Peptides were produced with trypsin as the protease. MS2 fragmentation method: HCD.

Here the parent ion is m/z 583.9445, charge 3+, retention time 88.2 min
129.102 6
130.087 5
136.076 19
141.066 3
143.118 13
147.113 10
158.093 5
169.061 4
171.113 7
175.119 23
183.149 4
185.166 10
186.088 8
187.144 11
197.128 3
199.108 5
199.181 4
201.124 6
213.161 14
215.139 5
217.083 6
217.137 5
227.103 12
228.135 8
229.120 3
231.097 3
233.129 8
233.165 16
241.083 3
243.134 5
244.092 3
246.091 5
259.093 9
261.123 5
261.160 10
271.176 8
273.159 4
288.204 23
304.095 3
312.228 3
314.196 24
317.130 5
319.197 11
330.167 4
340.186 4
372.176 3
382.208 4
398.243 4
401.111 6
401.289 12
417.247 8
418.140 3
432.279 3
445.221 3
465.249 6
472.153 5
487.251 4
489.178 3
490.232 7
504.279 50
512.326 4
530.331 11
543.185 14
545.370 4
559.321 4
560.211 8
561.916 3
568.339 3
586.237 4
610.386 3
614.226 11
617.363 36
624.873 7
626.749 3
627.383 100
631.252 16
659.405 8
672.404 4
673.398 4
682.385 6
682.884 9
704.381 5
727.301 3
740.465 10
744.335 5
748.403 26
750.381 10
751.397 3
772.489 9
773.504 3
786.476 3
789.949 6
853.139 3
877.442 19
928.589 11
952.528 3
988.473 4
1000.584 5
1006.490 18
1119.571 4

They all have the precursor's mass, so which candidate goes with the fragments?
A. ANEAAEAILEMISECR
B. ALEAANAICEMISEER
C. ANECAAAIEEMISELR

C (ANECAAAIEEMISELR). Number of matched b and y ions: 3 for A, 1 for B and 15 for C.

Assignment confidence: very high
What each peak is: 175.119 y1; 288.204 y2; 417.247 y3; 504.279 y4; 617.363 y5; 748.403 y6; 877.442 y7; 1006.490 y8; 1119.571 y9; 186.088 b2; 418.140 b4; 489.178 b5; 560.211 b6; 631.252 b7; 744.335 b8; 271.176 y2-NH3; 487.251 y4-NH3; 988.473 y8-H2O; 169.061 b2-NH3; 401.111 b4-NH3; 472.153 b5-NH3; 543.185 b6-NH3; 614.226 b7-NH3; 158.093 a2; 246.091 int(CAA); 304.095 int(ECA); 317.130 int(CAAA); 330.167 int(ISE); 372.176 int(IEE)